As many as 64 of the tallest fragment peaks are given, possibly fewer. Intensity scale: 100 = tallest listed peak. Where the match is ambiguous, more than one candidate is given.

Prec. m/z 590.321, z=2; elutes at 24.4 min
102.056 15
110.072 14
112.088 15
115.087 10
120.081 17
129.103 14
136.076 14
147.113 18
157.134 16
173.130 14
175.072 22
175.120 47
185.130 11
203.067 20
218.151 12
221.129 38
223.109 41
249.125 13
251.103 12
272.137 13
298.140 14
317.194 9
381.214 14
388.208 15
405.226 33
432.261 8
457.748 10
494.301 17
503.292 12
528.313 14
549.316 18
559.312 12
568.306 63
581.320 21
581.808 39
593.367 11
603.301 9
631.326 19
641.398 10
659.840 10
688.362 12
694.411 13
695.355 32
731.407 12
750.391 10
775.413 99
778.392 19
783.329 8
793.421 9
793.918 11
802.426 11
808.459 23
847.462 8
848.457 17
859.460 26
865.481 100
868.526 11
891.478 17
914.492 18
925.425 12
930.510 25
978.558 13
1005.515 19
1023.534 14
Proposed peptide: TFRPEFLNR [0.99]
Formula: C54H82N16O14
Explained intensity: 38%
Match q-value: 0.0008
Observed mass: 1178.627 Da
Order taken from the database: T1-F2, P4-E5
Ion assignments: 102.056 (imm. E); 112.088 (imm. R-NH3); 120.081 (imm. F); 175.120 (y1); 221.129 (a2); 249.125 (b2); 272.137 (y2-NH3); 388.208 (y6^2); 405.226 (b3); 457.748 (y7-NH3^2); 549.316 (y4); 581.320 (precursor-H2O^2); 581.808 (precursor-NH3^2); 631.326 (b5); 775.413 (y6); 778.392 (b6); 891.478 (b7); 914.492 (y7-NH3); 1005.515 (b8)

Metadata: The sample was taken from Desulfofundulus sp. TPOSR. The sample: strain: TPOSR (DSM 110707); genome: GCF_011393055.1; material: cells; treatment: lactate (20 mM) as electron donor; time: mid-exponential phase. The digesting enzyme was trypsin. These are HCD spectra acquired on Orbitrap Exploris 480.